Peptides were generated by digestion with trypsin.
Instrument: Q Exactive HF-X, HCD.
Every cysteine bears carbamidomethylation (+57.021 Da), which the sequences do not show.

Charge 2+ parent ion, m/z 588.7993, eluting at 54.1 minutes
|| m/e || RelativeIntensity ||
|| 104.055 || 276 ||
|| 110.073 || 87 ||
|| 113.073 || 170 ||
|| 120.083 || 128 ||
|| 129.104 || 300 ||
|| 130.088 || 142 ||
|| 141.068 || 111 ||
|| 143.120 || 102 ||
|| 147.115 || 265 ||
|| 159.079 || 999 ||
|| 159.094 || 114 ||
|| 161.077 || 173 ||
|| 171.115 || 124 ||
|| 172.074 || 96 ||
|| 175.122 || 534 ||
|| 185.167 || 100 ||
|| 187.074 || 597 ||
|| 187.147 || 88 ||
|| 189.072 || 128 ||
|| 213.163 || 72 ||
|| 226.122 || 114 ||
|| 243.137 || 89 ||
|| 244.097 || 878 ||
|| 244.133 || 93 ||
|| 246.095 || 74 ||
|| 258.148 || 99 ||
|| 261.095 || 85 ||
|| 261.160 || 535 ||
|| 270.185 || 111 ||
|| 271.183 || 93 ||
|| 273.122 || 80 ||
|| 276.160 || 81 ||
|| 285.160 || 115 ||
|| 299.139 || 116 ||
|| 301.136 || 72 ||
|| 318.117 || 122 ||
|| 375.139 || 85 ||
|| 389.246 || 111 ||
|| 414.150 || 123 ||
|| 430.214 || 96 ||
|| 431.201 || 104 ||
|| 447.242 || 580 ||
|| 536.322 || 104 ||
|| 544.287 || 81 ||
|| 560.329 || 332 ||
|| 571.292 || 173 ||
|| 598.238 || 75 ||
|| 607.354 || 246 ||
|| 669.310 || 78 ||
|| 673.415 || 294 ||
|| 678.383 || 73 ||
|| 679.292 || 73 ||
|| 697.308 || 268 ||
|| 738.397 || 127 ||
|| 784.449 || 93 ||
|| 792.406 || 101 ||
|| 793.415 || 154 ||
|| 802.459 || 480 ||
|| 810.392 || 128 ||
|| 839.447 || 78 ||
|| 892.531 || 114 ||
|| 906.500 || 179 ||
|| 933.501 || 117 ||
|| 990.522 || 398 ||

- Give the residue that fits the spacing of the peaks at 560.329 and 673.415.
  The gap amounts to 113.086; the matching residue is leucine or isoleucine (L/I) at residue mass 113.084.

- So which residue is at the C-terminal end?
  K, that is, lysine.

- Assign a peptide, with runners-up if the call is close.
  DAGMELLWNK (0.99)

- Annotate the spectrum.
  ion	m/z
Imm-M	104.055
y1-H2O	129.104
y1-NH3	130.088
y1	147.115
a2	159.079
Imm-W	159.094
GM-CO internal	161.077
b2	187.074
GM internal	189.072
EL internal	243.137
b3	244.097
y2-NH3	244.133
ME internal	261.095
y2	261.160
WN internal	301.136
GME internal	318.117
b4	375.139
y3-NH3	430.214
GMEL internal	431.201
y3	447.242
y4	560.329
y5	673.415
y6-H2O	784.449
y6	802.459
y7	933.501
y8	990.522

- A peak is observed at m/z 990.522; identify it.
  The ion y8 accounts for m/z 990.522: the last 8 residues (GMELLWNK), charge 1+.